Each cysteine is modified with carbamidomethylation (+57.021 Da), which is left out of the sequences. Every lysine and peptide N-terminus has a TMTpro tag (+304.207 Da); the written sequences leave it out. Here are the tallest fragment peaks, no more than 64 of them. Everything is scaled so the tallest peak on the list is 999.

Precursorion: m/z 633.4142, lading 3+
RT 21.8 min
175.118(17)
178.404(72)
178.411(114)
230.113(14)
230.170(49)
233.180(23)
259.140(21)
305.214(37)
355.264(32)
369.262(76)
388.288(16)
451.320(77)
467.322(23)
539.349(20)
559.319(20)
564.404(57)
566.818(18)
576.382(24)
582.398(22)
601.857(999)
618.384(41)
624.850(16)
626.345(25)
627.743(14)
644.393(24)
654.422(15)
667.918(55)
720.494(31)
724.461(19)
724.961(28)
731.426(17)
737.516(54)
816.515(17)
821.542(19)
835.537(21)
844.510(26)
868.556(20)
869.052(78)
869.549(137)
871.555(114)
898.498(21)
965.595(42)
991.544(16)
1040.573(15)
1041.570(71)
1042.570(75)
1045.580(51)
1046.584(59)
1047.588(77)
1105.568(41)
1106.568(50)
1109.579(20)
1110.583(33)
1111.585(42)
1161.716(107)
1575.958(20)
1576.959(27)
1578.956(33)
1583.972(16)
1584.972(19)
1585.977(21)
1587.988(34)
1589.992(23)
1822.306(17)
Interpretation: KPVGSTGVIK - 99%
Precursor mass error: +1.3 ppm
Cleavages seen: 7 of 9
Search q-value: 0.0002
Taxon: Homo sapiens
Cleavage: one end was not made by the enzyme
Order not fixed by the main ion series: P2-V3, G4-S5
Peak assignments: whole tag = 305.214, b1++ = 369.262, y1 = 451.320, b3++ = 467.322, b5++ = 539.349, y2 = 564.404, b7++ = 618.384, precursor-NH3+++ = 627.743, b8++ = 667.918, y4 = 720.494, b9++ = 724.461, b9++ iso1 = 724.961, b1 = 737.516, y5 = 821.542, y7 = 965.595, y9 = 1161.716

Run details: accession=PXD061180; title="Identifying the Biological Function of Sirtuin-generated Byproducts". Sample: Homo sapiens. Sample details: strain: HCT116; material: cell lysate; extract: soluble fraction after 48-58 °C heat gradient; multiplexed treatments: water control, O-acetyl-ADP-ribose, ADP-ribose, nicotinamide, NAD, AMP (1 mM each). Proteolytic enzyme: trypsin. Instrument: Orbitrap Fusion Lumos (fragmentation by HCD).